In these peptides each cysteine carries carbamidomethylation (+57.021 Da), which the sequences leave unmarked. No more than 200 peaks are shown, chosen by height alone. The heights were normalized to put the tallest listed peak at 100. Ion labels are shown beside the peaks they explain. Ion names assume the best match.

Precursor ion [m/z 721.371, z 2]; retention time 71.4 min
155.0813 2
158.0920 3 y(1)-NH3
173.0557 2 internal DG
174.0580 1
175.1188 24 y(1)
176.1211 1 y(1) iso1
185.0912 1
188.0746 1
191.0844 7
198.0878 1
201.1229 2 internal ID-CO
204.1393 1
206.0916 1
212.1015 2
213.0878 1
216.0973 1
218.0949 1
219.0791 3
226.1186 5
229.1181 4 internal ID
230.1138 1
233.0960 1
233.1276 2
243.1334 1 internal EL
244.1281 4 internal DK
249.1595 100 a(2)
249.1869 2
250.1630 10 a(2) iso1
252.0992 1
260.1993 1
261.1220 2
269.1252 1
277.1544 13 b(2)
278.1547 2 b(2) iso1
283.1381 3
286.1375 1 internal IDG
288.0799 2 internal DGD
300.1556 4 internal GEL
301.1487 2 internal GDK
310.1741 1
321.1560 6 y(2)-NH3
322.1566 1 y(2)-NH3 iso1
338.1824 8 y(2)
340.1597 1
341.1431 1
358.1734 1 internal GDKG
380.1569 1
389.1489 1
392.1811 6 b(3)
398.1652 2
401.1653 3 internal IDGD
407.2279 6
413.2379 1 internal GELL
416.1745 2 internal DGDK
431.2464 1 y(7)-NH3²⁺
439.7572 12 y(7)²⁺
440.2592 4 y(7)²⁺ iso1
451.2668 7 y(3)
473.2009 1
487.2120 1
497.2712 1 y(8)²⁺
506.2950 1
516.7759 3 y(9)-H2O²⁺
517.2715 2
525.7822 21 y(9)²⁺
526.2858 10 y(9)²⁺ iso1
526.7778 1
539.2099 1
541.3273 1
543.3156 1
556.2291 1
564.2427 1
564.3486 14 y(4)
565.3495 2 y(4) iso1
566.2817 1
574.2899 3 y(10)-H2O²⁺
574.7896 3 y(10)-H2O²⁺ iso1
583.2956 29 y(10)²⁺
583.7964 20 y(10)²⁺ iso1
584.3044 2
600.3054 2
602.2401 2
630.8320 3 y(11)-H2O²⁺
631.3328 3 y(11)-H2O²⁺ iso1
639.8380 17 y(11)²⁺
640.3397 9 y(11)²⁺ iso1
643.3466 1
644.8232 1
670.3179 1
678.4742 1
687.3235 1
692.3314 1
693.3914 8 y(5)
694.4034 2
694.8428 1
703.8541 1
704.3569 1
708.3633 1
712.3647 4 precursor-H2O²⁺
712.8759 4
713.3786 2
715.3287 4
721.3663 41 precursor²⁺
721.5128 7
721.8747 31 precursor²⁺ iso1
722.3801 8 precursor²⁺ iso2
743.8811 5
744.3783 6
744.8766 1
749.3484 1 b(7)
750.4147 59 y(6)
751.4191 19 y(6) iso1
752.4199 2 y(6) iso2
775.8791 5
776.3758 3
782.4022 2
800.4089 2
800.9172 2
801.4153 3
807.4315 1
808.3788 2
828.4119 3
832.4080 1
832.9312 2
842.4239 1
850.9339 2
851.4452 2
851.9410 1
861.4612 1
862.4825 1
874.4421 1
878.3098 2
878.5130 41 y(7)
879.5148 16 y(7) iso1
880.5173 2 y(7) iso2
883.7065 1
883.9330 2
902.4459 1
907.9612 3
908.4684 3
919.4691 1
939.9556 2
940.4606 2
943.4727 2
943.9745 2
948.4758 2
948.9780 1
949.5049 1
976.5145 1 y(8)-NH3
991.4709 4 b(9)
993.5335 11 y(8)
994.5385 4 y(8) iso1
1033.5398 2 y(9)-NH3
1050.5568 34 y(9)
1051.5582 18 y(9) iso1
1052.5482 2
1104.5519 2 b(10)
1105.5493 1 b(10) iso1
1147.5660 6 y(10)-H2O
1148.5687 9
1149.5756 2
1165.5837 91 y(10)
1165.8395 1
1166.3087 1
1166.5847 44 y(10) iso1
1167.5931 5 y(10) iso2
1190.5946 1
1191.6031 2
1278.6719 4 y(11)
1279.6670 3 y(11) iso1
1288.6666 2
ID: YIDGDKGELLYR
Match confidence: 99%
Could also be: none found
PTMs: none
Elemental formula: C65H100N16O21
Theoretical neutral mass: 1440.7249 Da
Matched intensity: 81%
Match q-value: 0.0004
Protein: Citrate synthase (gltA, Q1LKG8)
Location: 63-74
Taxon: Cupriavidus metallidurans
Precursor neutral mass: 1440.727 Da
Residues whose order the peaks leave open: none

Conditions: The biological material was derived from Cupriavidus metallidurans CH34. Cupriavidus metallidurans CH34 and its plasmid-free derivative AE104 were challenged with a toxic metal mix or starved of metals with EDTA and compared with untreated controls. Label-free bottom-up proteomics measured the proteome changes after 3 hours (1.5 cell duplications), in soluble and membrane fractions. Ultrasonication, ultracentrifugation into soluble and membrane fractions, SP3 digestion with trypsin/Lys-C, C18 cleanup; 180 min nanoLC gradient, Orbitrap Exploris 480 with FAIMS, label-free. The enzyme used for digestion was trypsin. Which instrument and fragmentation? Orbitrap Exploris 480 and HCD.